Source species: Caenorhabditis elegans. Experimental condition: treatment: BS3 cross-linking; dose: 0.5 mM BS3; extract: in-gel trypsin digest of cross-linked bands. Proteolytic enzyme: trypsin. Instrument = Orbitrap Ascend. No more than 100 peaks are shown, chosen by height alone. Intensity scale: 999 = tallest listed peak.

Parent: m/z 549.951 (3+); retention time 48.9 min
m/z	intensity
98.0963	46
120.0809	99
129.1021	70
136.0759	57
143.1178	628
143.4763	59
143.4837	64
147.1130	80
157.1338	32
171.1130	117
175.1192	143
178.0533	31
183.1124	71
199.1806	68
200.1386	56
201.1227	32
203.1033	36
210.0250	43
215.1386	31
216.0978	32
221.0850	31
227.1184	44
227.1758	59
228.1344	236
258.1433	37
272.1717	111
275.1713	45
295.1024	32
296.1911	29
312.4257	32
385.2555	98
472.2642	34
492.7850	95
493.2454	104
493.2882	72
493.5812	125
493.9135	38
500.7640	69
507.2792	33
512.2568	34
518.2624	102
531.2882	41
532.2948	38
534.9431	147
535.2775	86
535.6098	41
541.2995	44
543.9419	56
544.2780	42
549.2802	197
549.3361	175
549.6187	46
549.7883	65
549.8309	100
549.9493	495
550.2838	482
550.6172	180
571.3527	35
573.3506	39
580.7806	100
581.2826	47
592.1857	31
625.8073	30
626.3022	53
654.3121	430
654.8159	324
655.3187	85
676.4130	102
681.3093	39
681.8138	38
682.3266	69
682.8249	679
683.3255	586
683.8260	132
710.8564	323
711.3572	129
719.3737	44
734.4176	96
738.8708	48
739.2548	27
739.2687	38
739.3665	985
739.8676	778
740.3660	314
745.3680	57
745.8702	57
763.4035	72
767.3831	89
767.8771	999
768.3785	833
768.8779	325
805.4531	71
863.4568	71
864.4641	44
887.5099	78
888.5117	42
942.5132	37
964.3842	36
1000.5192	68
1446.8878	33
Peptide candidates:
* IGIGFC(cam)HEYK(cm)LPR (75%)
Observed mass: 1646.831 Da
Ion assignments: 120.0809 -> imm F; 136.0759 -> imm Y; 143.1178 -> a2; 171.1130 -> b2; 175.1192 -> y1; 228.1344 -> int. GIG; 272.1717 -> y2; 385.2555 -> y3; 493.2454 -> y11+++; 493.5812 -> y11+++ isotope; 493.9135 -> y11+++ 2nd isotope; 500.7640 -> y7++; 512.2568 -> y12+++; 543.9419 -> precursor-H2O+++; 544.2780 -> precursor-H2O+++ isotope; 549.9493 -> precursor+++; 550.2838 -> precursor+++ isotope; 550.6172 -> precursor+++ 2nd isotope; 571.3527 -> y4; 580.7806 -> y8++; 581.2826 -> y8++ isotope; 654.3121 -> y9++; 654.8159 -> y9++ isotope; 655.3187 -> y9++ 2nd isotope; 682.8249 -> y10++; 683.3255 -> y10++ isotope; 683.8260 -> y10++ 2nd isotope; 734.4176 -> y5; 739.3665 -> y11++; 739.8676 -> y11++ isotope; 740.3660 -> y11++ 2nd isotope; 767.8771 -> y12++; 768.3785 -> y12++ isotope; 768.8779 -> y12++ 2nd isotope; 863.4568 -> y6; 864.4641 -> y6 isotope; 1000.5192 -> y7